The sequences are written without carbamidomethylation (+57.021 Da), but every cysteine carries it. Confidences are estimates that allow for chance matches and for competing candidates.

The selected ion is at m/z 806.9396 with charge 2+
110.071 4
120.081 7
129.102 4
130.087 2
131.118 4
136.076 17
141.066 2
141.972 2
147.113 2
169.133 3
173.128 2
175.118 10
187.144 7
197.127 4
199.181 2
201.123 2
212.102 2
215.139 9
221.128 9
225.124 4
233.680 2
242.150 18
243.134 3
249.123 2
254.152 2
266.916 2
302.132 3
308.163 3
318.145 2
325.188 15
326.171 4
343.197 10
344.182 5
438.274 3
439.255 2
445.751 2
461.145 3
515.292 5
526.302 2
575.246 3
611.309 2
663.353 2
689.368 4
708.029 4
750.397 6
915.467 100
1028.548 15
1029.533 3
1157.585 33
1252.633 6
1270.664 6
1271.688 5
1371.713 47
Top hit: LQTIEIPEAWGTVR [almost certain, 99%]
Modifications: none; Chemical formula: C73H117N19O22; Monoisotopic mass: 1611.8621 Da; Precursor mass error: +1.6 ppm; Bonds covered: 8 of 13; Species: Apis mellifera; Neutral mass: 1611.865 Da
Fragment matches:
y1 175.118
y6 689.368
y8 915.467
y9 1028.548
y10 1157.585
y11 1270.664
y12 1371.713
y13(2+) 750.397
b2 242.150
b3 343.197
b2-NH3 225.124
b3-H2O 325.188
b3-NH3 326.171
b4-H2O 438.274
b4-NH3 439.255
int. TV-CO 173.128
int. TI-CO 187.144
int. TI-H2O 197.127
int. TV 201.123
int. TI 215.139
int. IE 243.134
int. TIE 344.182

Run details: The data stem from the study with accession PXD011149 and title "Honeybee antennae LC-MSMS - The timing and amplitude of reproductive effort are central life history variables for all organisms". Origin (species): Apis mellifera. Proteins were cut into peptides with trypsin. Instrument = Q Exactive.